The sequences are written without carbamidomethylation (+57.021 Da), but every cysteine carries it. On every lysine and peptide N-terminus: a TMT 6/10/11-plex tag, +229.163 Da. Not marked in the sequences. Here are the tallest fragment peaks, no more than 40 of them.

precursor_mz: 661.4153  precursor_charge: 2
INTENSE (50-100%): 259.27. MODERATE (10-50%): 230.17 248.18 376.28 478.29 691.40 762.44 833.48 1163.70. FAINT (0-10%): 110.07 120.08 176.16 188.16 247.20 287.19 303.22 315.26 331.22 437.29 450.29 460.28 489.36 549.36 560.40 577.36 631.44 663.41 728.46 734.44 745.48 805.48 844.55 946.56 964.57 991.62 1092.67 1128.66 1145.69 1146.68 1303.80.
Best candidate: TFVNAALK (99%)
Chemical formula: C56[13C]8H106N12[15N]2O15 | Precursor mass error: -0.8 ppm | Intensity explained: 49% | Cleavages seen: 7 of 7 | Protein match: S-adenosylmethionine decarboxylase proenzyme (speH, O34426) | Location: 29-36 | Protein's organism: Bacillus subtilis | Order not fixed by the main ion series: none
Identified fragments:
376.28 y1 +K
489.36 y2 +L
560.40 y3 +A
631.44 y4 +A
745.48 y5 +N
844.55 y6 +V
991.62 y7 +F
331.22 b1 +T
478.29 b2 +F
577.36 b3 +V
691.40 b4 +N
762.44 b5 +A
833.48 b6 +A
946.56 b7 +L
728.46 y5-NH3
460.28 b2-H2O
303.22 a1
450.29 a2
549.36 a3
663.41 a4
734.44 a5
805.48 a6
120.08 F immonium
230.17 whole tag

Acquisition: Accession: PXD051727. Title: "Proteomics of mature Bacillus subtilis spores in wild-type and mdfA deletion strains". The sample derives from Bacillus subtilis PY79. Sample details: strain: PY79; material: mature spores; extract: high pH reversed-phase peptide fraction; fraction: 8. Peptides were generated by digestion with trypsin. Instrument used: Orbitrap Fusion.